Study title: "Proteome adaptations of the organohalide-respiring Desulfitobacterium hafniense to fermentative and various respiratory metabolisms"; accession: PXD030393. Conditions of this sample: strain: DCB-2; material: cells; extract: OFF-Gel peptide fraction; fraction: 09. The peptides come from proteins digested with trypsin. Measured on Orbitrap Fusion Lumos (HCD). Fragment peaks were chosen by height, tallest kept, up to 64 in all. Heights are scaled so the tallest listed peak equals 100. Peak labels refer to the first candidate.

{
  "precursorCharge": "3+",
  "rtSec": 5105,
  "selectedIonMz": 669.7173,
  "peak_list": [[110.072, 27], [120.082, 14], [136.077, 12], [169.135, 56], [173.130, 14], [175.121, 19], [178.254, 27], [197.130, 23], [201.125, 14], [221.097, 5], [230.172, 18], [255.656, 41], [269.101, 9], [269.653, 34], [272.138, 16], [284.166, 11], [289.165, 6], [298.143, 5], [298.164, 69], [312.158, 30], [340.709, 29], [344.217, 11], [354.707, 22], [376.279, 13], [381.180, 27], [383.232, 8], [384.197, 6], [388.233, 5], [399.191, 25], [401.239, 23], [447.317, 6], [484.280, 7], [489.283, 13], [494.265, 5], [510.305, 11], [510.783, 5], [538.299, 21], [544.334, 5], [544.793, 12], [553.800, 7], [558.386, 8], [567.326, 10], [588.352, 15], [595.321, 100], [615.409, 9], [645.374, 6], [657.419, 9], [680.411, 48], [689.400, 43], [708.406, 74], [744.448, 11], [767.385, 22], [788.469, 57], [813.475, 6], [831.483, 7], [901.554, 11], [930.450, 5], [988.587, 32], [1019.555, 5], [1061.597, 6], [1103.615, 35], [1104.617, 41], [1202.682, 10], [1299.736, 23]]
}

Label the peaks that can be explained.
175.121: y1, 289.165: y2, 388.233: y3, 489.283: y4, 588.352: y5, 689.400: y6, 788.469: y7, 901.554: y8, 988.587: y9, 1103.615: y10, 1202.682: y11, 1299.736: y12, 344.217: b1, 401.239: b2, 538.299: b3, 269.653: b3^2+, 595.321: b4, 298.164: b4^2+, 708.406: b5, 354.707: b5^2+, 1019.555: b8, 553.800: b9^2+, 272.138: y2-17, 383.232: b2-18, 544.793: b9-18^2+, 510.305: a3, 567.326: a4, 680.411: a5, 169.135: internal PV-28, 173.130: internal SI-28, 197.130: internal PV, 201.125: internal SI, 312.158: internal PVD, 399.191: internal PVDS, 110.072: immonium H, 230.172: cleaved tag, 1104.617: y10 iso1

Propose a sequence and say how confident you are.
  [+229.1629]-NGHGIPVDSIVTVTVNR (prob. 0.99)

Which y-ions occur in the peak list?
y1, y2, y3, y4, y5, y6, y7, y8, y9, y10, y11 and y12.